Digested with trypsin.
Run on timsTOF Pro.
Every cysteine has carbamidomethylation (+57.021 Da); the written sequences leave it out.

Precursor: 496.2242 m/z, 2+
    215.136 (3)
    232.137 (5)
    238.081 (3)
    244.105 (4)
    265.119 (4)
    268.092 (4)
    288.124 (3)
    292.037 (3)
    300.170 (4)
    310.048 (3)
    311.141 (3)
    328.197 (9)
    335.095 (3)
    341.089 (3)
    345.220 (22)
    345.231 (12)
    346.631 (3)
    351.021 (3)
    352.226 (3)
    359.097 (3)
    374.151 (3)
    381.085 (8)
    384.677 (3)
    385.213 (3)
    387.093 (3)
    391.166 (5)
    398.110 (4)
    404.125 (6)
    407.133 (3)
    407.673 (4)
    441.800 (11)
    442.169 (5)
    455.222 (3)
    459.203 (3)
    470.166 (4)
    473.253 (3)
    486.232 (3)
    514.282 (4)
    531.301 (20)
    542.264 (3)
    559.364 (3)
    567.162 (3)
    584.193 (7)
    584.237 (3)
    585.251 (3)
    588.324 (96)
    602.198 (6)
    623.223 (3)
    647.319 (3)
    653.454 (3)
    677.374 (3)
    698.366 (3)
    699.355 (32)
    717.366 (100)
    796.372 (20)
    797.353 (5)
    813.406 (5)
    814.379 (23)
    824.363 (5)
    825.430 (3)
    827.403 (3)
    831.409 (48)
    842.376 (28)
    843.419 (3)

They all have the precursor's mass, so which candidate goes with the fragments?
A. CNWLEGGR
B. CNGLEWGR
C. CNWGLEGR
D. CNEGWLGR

D.

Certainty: 0.99
Explained peaks: 232.137 (y2) | 345.220 (y3) | 531.301 (y4) | 588.324 (y5) | 717.366 (y6) | 831.409 (y7) | 404.125 (b3) | 328.197 (y3-NH3) | 514.282 (y4-NH3) | 699.355 (y6-H2O) | 813.406 (y7-H2O) | 814.379 (y7-NH3) | 387.093 (b3-NH3) | 300.170 (int. WL) | 486.232 (int. EGWL)